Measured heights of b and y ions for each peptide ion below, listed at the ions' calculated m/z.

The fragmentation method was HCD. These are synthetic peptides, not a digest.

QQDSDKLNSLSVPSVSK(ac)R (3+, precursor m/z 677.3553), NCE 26
257.124; 0.02 = b2
358.208; 0.47 = y6++
407.743; 0.03 = y7++
432.257; 0.03 = y3
508.736; 0.02 = b9++
531.325; 0.03 = y4
608.794; 0.03 = b11++
618.357; 0.07 = y5
658.328; 0.02 = b12++
715.410; 1.00 = y6
814.478; 0.06 = y7
887.471; 0.05 = y16++
901.510; 0.16 = y8
1014.594; 0.01 = y9
1315.649; 0.03 = b12

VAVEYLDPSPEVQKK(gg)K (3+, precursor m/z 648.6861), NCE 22
171.113; 0.29 = b2
270.181; 0.17 = b3
399.224; 0.14 = b4
485.788; 0.08 = y7++
529.304; 0.02 = y8++
562.287; 0.08 = b5
577.830; 0.72 = y9++
635.344; 0.41 = y10++
645.404; 0.01 = y4
675.371; 0.06 = b6
691.886; 0.57 = y11++
773.417; 1.00 = y12++
790.398; 0.06 = b7
837.938; 0.95 = y13++
887.473; 0.60 = y14++
922.991; 0.20 = y15++
970.568; 0.03 = y7
1154.653; 0.06 = y9

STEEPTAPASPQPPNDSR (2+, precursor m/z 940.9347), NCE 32
189.087; 0.05 = b2
262.151; 0.18 = y2
318.130; 0.06 = b3
447.172; 0.09 = b4
583.283; 0.09 = y11++
588.274; 0.05 = y5
618.802; 0.04 = y12++
685.326; 0.54 = y6
716.310; 0.09 = b7
717.852; 0.15 = y14++
910.438; 0.36 = y8
997.470; 0.15 = y9
1068.484; 0.06 = b11
1165.560; 1.00 = y11
1196.543; 0.02 = b12
1236.597; 0.09 = y12
1337.644; 0.05 = y13
1434.697; 0.25 = y14